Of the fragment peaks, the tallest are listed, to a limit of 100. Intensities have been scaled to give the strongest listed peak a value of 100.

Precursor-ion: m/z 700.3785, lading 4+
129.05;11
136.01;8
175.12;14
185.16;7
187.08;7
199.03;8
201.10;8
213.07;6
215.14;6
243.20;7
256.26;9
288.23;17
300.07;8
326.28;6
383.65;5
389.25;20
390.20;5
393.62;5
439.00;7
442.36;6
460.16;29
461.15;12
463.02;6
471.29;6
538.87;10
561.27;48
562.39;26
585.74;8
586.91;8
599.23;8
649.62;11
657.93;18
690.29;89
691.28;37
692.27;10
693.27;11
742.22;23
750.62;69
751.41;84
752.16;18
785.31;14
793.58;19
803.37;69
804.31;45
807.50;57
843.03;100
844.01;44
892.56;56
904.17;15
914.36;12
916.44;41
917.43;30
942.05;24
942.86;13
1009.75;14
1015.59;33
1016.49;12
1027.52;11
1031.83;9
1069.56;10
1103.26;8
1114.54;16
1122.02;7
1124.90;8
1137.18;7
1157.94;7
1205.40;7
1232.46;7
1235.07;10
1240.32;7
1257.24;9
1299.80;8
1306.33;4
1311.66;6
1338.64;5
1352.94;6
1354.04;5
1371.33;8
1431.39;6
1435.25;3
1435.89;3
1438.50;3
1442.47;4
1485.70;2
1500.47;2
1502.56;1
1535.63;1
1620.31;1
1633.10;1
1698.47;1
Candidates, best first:
#1 RVKENEDDQTVADLAVVLLETATLR 99%
Modified residues: none
Elemental formula: C119H204N34O43
Calculated monoisotopic mass: 2797.4822 Da
Precursor mass error: +1.0 ppm
Precursor neutral mass: 2797.485 Da
Order taken from the database: R1-V2, K3-V11, A15-V16
Peak assignments: 175.12 y1; 288.23 y2; 389.25 y3; 460.16 y4; 561.27 y5; 690.29 y6; 803.37 y7; 916.44 y8; 1015.59 y9; 256.26 b2; 657.93 b11++; 693.27 b12++; 1500.47 b13; 750.62 b13++; 807.50 b14++; 538.87 b14+++; 892.56 b16++; 942.05 b17++; 785.31 y7-H2O; 129.05 a1 or b2++; 599.23 a5 or b10-H2O++; 843.03 y16++ or b15++; 1114.54 y10 or b9; 390.20 y3 isotope; 461.15 y4 isotope; 691.28 y6 isotope; 804.31 y7 isotope; 917.43 y8 isotope; 1016.49 y9 isotope

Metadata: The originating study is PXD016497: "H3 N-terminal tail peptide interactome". This sample is of Xenopus laevis origin. Conditions of this sample: material: egg extract; extract: biotinylated H3.3 N-terminal tail peptide pull-down, streptavidin beads. The protein sample was treated with trypsin for digestion. Fragmentation by HCD; spectra measured on Orbitrap Fusion. Low-resolution MS/MS; allow 0.5 m/z on fragment masses.